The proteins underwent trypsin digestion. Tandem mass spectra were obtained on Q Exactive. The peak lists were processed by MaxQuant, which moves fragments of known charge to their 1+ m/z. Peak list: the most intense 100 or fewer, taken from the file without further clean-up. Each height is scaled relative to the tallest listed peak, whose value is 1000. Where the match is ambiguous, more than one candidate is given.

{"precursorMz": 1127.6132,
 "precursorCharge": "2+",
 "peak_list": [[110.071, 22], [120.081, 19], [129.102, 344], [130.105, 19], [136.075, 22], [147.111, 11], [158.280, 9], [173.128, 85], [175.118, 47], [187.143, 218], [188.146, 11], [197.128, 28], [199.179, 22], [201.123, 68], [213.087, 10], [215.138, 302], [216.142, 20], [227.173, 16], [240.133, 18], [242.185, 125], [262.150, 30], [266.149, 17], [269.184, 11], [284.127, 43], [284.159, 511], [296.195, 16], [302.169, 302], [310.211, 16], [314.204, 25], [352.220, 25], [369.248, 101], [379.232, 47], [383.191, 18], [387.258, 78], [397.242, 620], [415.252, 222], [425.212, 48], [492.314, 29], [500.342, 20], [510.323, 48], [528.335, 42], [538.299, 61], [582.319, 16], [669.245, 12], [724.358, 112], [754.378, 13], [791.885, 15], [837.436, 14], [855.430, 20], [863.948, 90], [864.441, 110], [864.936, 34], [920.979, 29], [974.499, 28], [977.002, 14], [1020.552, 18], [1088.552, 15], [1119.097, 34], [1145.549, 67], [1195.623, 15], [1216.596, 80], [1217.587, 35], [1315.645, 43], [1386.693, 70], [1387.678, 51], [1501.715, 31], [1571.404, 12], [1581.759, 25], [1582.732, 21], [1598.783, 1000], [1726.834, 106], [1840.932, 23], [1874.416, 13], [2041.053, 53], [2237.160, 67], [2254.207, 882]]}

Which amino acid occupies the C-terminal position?
R (arginine).

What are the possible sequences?
TLSIIKPDAVAGNHIGEIYSR
Match confidence: 0.99

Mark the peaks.
- Imm-H, 110.071
- Imm-Y, 136.075
- int. LS-CO, 173.128
- y1, 175.118
- a2, 187.143
- a2+i, 188.146
- b2-H2O, 197.128
- int. II-CO, 199.179
- int. LS, 201.123
- int. PD, 213.087
- b2, 215.138
- b2+i, 216.142
- int. II, 227.173
- int. IK, 242.185
- y2, 262.150
- b3-H2O, 284.159
- int. LSI-H2O, 296.195
- b3, 302.169
- int. LSI, 314.204
- int. PDAV, 383.191
- a4, 387.258
- b4-H2O, 397.242
- b4, 415.252
- y3, 425.212
- a5, 500.342
- b5-H2O, 510.323
- b5, 528.335
- y4, 538.299
- y6, 724.358
- y7, 837.436
- y16-NH3²⁺, 855.430
- y16²⁺, 863.948
- y8, 974.499
- y19²⁺, 1020.552
- y9, 1088.552
- p-NH3²⁺, 1119.097
- y10, 1145.549
- y11, 1216.596
- y12, 1315.645
- y13, 1386.693
- y14, 1501.715
- y15-NH3, 1581.759
- y15, 1598.783
- p, 2254.207